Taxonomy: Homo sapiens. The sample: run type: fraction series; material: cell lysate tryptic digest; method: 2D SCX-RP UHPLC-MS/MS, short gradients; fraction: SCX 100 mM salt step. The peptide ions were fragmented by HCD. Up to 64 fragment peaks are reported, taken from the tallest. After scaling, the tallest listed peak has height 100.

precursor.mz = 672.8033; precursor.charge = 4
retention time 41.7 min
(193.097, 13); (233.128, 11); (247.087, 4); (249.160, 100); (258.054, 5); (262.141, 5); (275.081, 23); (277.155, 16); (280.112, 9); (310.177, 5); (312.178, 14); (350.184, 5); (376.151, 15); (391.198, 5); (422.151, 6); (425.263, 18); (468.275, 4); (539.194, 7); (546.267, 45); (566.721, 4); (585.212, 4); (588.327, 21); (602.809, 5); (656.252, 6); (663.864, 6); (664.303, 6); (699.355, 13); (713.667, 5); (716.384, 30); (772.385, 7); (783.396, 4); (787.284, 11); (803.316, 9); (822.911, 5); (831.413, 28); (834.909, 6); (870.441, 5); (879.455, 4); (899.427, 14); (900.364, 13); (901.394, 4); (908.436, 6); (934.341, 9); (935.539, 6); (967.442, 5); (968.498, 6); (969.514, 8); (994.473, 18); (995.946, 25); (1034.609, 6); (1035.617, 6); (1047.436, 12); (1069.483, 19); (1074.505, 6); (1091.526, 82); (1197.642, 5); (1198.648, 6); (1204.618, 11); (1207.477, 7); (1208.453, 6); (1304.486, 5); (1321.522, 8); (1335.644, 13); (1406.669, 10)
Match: YINC(+57.02)FGC(+57.02)ETHAMLPYDQYLHR (very strong, 99%)
PTMs: carbamidomethylation on C4 and carbamidomethylation on C7
Molecular formula: C119H170N32O34S3
Calculated monoisotopic mass: 2687.1719 Da
Precursor error: +4.5 ppm
Share of listed intensity explained: 68%
Bond coverage: 16 of 20
Protein match: Glucose-6-phosphate isomerase (GPI, P06744)
Protein positions: 327-347
Residues whose order the peaks leave open: Y1-I2, C7-E8, H10-A11, H20-R21
What each peak is:
247.087: NC(+57.02)-CO internal
249.160: a2
275.081: NC(+57.02) internal
277.155: b2
312.178: y2
350.184: y5-NH3^2
376.151: PYD internal
391.198: b3
422.151: NC(+57.02)F internal
425.263: y3
546.267: y8^2
588.327: y4
602.809: y9^2
664.303: y16^3
699.355: y5-NH3
716.384: y5
772.385: y12^2
822.911: y13^2
831.413: y6
967.442: y15^2
994.473: y7
995.946: y16^2
1069.483: y17^2
1074.505: y8-NH3
1091.526: y8
1204.618: y9
1335.644: y10